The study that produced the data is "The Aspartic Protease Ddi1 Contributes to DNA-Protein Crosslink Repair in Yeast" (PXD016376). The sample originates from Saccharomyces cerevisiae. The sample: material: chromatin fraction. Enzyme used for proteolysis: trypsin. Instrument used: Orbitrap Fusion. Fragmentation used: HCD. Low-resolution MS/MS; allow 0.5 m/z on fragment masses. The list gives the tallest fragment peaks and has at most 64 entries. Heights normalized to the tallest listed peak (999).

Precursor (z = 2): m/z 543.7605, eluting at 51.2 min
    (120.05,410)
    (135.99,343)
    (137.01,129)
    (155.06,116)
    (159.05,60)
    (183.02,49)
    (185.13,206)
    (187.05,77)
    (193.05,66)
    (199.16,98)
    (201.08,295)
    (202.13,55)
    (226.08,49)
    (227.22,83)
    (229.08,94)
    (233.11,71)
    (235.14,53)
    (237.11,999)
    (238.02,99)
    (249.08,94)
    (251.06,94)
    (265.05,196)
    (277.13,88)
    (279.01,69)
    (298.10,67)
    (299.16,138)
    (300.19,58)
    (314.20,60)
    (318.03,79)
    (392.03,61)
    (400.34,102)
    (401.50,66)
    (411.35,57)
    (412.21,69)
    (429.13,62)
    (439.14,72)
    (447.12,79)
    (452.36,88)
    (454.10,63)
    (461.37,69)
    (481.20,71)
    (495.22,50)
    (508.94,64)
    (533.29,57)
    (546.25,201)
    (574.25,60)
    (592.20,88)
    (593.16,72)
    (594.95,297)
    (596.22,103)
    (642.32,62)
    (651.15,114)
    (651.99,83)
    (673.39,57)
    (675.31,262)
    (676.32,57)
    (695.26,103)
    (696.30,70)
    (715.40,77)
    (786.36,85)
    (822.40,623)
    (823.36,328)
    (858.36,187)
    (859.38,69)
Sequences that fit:
1. TYFEVFDR[Label:13C(6)15N(4)], 99%
Modified residues: a heavy SILAC label on R8
Elemental formula: C45[13C]6H69N7[15N]4O15
Precursor mass error: +0.7 ppm
Intensity explained: 46%
Bonds covered: 5 of 7
From protein: Bud emergence protein 1 (BEM1, P29366)
Order not fixed by the main ion series: T1-Y2, F6-D7
Ions assigned: {"F immonium": 120.05, "Y immonium": 135.99, "y1": 185.13, "a2": 237.11, "b2": 265.05, "b3": 412.21, "y3-H2O": 429.13, "y3": 447.12, "y4": 546.25, "y5": 675.31, "y5 13C": 676.32, "y6": 822.40, "y6 13C": 823.36}